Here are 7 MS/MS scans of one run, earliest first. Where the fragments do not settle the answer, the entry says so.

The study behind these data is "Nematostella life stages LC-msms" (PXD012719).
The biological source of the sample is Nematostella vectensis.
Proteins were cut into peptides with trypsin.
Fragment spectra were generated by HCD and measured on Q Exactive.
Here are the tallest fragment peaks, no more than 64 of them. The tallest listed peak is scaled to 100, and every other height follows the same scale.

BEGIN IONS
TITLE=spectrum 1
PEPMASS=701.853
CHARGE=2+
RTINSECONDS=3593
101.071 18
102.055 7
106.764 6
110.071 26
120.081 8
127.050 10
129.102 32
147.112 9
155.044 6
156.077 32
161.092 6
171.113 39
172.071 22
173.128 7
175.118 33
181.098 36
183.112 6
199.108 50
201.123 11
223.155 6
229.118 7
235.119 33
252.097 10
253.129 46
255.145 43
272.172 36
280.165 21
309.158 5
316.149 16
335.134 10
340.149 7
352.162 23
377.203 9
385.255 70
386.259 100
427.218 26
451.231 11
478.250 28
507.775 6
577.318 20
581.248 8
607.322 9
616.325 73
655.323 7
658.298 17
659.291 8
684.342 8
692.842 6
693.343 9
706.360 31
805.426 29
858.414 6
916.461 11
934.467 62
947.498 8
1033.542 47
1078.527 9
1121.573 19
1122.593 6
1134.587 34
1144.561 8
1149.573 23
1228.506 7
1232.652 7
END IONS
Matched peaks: [(147.11, "y1 +K"), (377.20, "y3 +TE"), (478.25, "y4 +T"), (577.32, "y5 +V"), (706.36, "y6 +E"), (805.43, "y7 +V"), (934.47, "y8 +E"), (1033.54, "y9 +V"), (1134.59, "y10 +T"), (616.33, "y11^2 +P"), (172.07, "b2 +GN"), (129.10, "y1-H2O"), (916.46, "y8-H2O"), (607.32, "y11-H2O^2"), (155.04, "b2-NH3"), (252.10, "b3-NH3"), (352.16, "b4-H2O"), (451.23, "b5-H2O"), (692.84, "precursor-H2O^2"), (693.34, "precursor-NH3^2"), (427.22, "int. PTVE"), (102.06, "imm. E")]
Proposed sequence: GNPTVEVEVTTEK, probable, 90%
Calculated monoisotopic mass: 1401.6987 Da
Share of listed intensity explained: 38%
Bond coverage: 10 of 12
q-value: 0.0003
Protein's organism: Nematostella vectensis

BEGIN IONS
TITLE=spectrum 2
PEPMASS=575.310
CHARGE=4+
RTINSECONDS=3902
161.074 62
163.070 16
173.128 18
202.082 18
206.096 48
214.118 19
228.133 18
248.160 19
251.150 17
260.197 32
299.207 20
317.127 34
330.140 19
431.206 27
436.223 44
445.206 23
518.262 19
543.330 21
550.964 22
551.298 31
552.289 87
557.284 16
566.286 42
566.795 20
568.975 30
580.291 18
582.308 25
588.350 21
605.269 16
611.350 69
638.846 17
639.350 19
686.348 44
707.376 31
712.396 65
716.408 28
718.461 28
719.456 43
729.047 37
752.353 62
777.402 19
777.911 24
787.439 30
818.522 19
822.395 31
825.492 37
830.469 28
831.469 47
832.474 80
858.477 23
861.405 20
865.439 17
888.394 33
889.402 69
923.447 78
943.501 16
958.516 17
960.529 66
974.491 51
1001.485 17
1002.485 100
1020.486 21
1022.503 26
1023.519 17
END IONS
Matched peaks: [(248.16, "y2 +TK"), (436.22, "y4 +GM"), (707.38, "y7 +TGI"), (822.40, "y8 +D"), (923.45, "y9 +T"), (1022.50, "y10 +V"), (580.29, "y11^2 +H"), (686.35, "y19^3"), (729.05, "y20^3 +K"), (638.85, "b11^2"), (639.35, "b11^2 13C")]
Proposed sequence: IKADKENNILHVTDTGIGMTK, secure, 99%
Calculated monoisotopic mass: 2297.2049 Da
Share of listed intensity explained: 17%
Bond coverage: 9 of 20
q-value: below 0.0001
Protein's organism: Nematostella vectensis

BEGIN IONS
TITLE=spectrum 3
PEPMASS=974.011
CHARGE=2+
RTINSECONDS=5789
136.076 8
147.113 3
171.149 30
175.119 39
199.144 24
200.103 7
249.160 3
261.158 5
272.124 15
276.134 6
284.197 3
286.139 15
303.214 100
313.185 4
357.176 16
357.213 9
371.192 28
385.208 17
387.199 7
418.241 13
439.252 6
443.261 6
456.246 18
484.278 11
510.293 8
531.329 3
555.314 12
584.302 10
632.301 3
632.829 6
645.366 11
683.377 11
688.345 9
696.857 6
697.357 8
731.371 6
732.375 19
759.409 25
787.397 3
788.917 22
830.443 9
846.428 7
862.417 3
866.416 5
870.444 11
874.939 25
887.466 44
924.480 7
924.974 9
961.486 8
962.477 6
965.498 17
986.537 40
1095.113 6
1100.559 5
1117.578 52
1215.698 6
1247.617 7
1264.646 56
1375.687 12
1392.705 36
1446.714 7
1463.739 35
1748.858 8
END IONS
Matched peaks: [(175.12, "y1 +R"), (303.21, "y2 +K"), (418.24, "y3 +D"), (531.33, "y4 +L"), (645.37, "y5 +N"), (759.41, "y6 +N"), (887.47, "y7 +Q"), (986.54, "y8 +V"), (1117.58, "y9 +M"), (1264.65, "y10 +F"), (632.83, "y10^2"), (1392.71, "y11 +Q"), (696.86, "y11^2"), (1463.74, "y12 +A"), (732.38, "y12^2"), (788.92, "y13^2 +L"), (846.43, "y14^2 +D"), (1748.86, "y15 +G"), (874.94, "y15^2"), (924.48, "y16^2 +V"), (199.14, "b2 +VV"), (371.19, "b4 +GD"), (484.28, "b5 +L"), (555.31, "b6 +A"), (683.38, "b7 +Q"), (830.44, "b8 +F"), (961.49, "b9 +M"), (870.44, "y7-NH3"), (1100.56, "y9-NH3"), (1247.62, "y10-NH3"), (1375.69, "y11-NH3"), (688.35, "y11-NH3^2"), (1446.71, "y12-NH3"), (171.15, "a2"), (965.50, "precursor-NH3^2"), (200.10, "int. AQ"), (272.12, "int. VGD"), (276.13, "int. QF"), (286.14, "int. GDL"), (313.19, "int. LAQ"), (357.18, "int. GDLA"), (357.21, "int. LDK"), (385.21, "int. VGDL"), (697.36, "y11^2 13C"), (924.97, "y16^2 13C")]
Proposed sequence: VVGDLAQFMVQNNLDKR, secure, 99%
Calculated monoisotopic mass: 1946.0044 Da
Share of listed intensity explained: 88%
Bond coverage: 16 of 16
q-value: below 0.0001
Protein's organism: Nematostella vectensis

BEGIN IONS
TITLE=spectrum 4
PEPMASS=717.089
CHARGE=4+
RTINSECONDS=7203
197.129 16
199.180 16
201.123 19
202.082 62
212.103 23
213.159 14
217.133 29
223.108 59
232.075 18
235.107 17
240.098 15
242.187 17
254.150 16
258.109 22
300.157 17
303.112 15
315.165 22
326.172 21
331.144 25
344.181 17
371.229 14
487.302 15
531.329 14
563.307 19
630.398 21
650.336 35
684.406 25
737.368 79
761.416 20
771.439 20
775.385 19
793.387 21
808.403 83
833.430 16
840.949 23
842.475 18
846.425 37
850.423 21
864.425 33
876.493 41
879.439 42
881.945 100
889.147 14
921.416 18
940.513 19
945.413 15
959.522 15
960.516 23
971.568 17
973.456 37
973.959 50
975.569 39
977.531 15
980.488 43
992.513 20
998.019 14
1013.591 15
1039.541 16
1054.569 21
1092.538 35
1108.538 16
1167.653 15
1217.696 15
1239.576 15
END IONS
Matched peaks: [(563.31, "y5"), (650.34, "y6 +S"), (737.37, "y7 +S"), (808.40, "y8 +A"), (879.44, "y9 +A"), (980.49, "y10 +T"), (1108.54, "y11 +Q"), (1239.58, "y12 +M"), (371.23, "b3 +EKL"), (793.39, "b6 +C(+57.02)YV"), (864.43, "b7 +A"), (1092.54, "b9 +LD"), (775.39, "b6-H2O"), (846.43, "b7-H2O"), (300.16, "int. ALD")]
Proposed sequence: EKLC(+57.02)YVALDFEQEMQTAASSSSLEK via the M+1 peak, uncertain, 60%; else EKLC(+57.02)YVALDFEQEMETAASSSSLEK, outside chance, 30%
More than one sequence is compatible with the scan.

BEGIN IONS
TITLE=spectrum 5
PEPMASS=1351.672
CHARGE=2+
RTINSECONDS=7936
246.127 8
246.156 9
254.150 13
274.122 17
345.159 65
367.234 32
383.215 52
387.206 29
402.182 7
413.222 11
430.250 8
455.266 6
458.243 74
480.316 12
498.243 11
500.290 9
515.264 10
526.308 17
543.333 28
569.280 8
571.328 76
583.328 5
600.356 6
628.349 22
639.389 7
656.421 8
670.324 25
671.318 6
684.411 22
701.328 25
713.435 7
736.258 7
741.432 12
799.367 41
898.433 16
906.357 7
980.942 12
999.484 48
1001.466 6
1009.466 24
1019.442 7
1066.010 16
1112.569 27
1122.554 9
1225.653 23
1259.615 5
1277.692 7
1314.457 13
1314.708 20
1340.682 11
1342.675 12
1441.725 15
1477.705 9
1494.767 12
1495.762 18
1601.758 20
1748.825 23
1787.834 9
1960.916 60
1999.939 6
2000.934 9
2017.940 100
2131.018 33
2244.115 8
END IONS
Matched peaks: [(246.16, "y2 +AR"), (383.22, "y3 +H"), (498.24, "y4 +D"), (569.28, "y5 +A"), (670.32, "y6 +T"), (799.37, "y7 +E"), (898.43, "y8 +V"), (999.48, "y9 +T"), (1112.57, "y10 +I"), (1225.65, "y11 +I"), (1340.68, "y12 +D"), (1441.73, "y13 +T"), (1601.76, "y14 +C(+57.02)"), (1748.83, "y15 +F"), (1960.92, "y17 +PD"), (2017.94, "y18 +G"), (1009.47, "y18^2"), (2131.02, "y19 +L"), (1066.01, "y19^2"), (2244.12, "y20 +L"), (1122.55, "y20^2"), (345.16, "b3 +ALC(+57.02)"), (458.24, "b4 +L"), (571.33, "b5 +L"), (684.41, "b6 +L"), (741.43, "b7 +G"), (430.25, "a4"), (543.33, "a5"), (656.42, "a6"), (713.44, "a7"), (246.13, "int. LC(+57.02)-CO"), (274.12, "int. LC(+57.02)"), (387.21, "int. LC(+57.02)L"), (500.29, "int. LC(+57.02)LL"), (736.26, "int. PDFC(+57.02)TD")]
Proposed sequence: ALC(+57.02)LLLGPDFC(+57.02)TDIITVETADHAR via the M+1 peak, probable, 90%
Calculated monoisotopic mass: 2700.3251 Da
Share of listed intensity explained: 74%
Bond coverage: 19 of 23

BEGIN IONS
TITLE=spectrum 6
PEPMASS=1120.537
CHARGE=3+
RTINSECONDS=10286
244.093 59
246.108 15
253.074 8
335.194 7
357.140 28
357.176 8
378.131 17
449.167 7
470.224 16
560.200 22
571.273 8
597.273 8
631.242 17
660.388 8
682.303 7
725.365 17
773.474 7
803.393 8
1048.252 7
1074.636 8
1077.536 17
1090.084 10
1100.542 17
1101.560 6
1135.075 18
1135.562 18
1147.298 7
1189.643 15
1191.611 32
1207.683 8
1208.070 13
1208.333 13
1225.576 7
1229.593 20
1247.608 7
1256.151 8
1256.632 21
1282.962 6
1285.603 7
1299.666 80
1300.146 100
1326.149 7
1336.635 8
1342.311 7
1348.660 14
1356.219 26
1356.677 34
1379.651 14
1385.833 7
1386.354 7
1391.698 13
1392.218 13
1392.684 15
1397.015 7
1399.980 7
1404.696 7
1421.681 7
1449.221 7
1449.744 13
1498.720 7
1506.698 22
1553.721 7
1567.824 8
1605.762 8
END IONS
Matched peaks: [(660.39, "y5"), (773.47, "y6 +I"), (1074.64, "y9 +STL"), (1189.64, "y10 +D"), (1567.82, "y13 +SYK"), (1135.08, "y19^2"), (1191.61, "y20^2 +L"), (1256.15, "y21^2 +E"), (1299.67, "y22^2 +S"), (1356.22, "y23^2 +I"), (1391.70, "y24^2 +A"), (1449.22, "y25^2 +D"), (1077.54, "y28^3 +AFD"), (1247.61, "y21-NH3^2"), (560.20, "b5-H2O"), (631.24, "b6-H2O"), (378.13, "int. FDD"), (449.17, "int. AFDD")]
Proposed sequence: EAFDDAISELDSLQEESYKDSTLIMQLLR, probable, 90%
Calculated monoisotopic mass: 3358.6126 Da
Share of listed intensity explained: 32%
Bond coverage: 13 of 28
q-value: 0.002
Protein's organism: Nematostella vectensis

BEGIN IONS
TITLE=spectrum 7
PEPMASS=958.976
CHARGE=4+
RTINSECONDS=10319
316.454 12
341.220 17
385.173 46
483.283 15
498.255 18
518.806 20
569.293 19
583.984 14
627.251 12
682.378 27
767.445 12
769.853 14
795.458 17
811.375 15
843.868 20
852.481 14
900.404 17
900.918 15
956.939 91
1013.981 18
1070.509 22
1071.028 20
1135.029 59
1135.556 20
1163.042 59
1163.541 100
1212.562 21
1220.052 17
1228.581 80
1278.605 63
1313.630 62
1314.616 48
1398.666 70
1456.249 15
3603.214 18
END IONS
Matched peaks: [(1212.56, "y10"), (843.87, "y14^2"), (900.40, "y15^2 +L"), (956.94, "y16^2 +I"), (1070.51, "y18^2 +NI"), (1163.04, "y20^2 +GQ"), (1228.58, "y21^2 +M"), (1313.63, "y23^2 +AV"), (1398.67, "y25^2 +GL"), (627.25, "b6"), (811.38, "b8 +IA"), (1220.05, "y21-NH3^2"), (498.26, "int. PTADI"), (569.29, "int. PTADIA"), (1163.54, "y20^2 13C")]
Proposed sequence: (+42.01)-AEPTADIALIGLAVMGQNIILNMNDHGYVVC(+57.02)AHNR, probable, 90%
Calculated monoisotopic mass: 3831.8859 Da
Share of listed intensity explained: 56%
Bond coverage: 11 of 34
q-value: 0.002
Protein's organism: Nematostella vectensis